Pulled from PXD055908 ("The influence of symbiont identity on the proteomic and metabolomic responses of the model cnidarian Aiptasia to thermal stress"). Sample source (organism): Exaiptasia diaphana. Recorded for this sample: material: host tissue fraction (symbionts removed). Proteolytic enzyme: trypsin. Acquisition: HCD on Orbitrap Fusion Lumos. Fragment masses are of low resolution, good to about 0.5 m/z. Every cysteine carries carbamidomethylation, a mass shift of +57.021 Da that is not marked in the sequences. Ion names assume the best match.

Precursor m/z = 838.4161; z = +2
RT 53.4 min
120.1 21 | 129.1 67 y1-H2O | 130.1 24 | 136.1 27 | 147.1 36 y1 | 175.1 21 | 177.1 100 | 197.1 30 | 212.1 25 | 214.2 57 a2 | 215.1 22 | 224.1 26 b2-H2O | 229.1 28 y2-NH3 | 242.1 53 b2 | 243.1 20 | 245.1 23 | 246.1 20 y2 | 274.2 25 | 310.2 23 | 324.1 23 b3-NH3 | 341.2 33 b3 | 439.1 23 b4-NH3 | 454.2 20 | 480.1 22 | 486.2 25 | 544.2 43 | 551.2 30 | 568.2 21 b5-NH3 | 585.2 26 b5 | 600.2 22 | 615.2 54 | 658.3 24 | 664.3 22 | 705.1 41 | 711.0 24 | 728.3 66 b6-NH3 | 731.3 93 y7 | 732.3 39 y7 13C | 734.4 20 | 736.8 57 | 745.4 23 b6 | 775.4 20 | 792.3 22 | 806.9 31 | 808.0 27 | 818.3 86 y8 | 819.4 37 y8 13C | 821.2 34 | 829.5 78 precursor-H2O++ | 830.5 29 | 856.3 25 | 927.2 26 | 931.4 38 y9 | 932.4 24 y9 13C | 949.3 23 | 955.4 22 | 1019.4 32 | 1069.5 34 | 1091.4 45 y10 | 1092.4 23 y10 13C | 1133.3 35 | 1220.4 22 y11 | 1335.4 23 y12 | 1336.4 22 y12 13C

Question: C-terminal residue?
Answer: K = lysine.

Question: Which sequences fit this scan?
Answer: QLVDECLSPSTAEVK
Reliability: 99%